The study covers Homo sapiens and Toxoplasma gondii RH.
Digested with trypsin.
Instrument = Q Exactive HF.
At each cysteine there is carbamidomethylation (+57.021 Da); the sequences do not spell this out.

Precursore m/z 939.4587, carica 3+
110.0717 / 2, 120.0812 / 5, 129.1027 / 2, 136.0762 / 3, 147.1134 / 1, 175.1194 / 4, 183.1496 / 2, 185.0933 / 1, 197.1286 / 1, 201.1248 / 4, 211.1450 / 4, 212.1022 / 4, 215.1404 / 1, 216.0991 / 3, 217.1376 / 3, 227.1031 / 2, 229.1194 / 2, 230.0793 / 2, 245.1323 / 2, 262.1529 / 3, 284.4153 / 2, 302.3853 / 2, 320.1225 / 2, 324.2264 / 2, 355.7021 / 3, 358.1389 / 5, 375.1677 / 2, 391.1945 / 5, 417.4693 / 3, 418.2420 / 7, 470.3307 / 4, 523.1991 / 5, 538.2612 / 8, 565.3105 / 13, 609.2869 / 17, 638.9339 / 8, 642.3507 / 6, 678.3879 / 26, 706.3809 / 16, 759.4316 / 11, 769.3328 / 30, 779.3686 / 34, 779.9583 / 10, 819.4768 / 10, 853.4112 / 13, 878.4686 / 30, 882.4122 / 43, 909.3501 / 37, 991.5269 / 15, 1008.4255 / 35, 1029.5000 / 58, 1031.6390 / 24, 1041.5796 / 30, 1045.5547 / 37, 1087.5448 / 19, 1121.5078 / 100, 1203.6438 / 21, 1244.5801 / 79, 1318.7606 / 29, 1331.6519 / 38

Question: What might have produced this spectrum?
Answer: TFACYHEVLPLLQNTFLCAFSER
Confidence: 0.99
Not ruled out: n/a

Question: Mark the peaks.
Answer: 110.0717 [immonium H], 120.0812 [immonium F], 136.0762 [immonium Y], 175.1194 [y1+], 183.1496 [int. LP-CO], 201.1248 [int. EV-CO], 211.1450 [int. LP], 216.0991 [int. NT], 229.1194 [int. EV], 324.2264 [int. LPL], 391.1945 [y3+], 538.2612 [y4+], 769.3328 [y6+], 882.4122 [y7+], 909.3501 [b7+], 1008.4255 [b8+], 1029.5000 [y8+], 1087.5448 [y18++], 1121.5078 [b9+], 1244.5801 [y10+], 1331.6519 [b11+]

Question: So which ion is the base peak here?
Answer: The peak at m/z 1121.5078 belongs to b9+, i.e. the first 9 residues (TFACYHEVL), charge 1+.

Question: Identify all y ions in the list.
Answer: y1, y3, y4, y6, y7, y8, y10 and y18.

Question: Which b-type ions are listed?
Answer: b7, b8, b9 and b11.

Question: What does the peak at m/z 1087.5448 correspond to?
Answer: The signal at m/z 1087.5448 corresponds to y18++, namely the last 18 residues (HEVLPLLQNTFLCAFSER), charge 2+.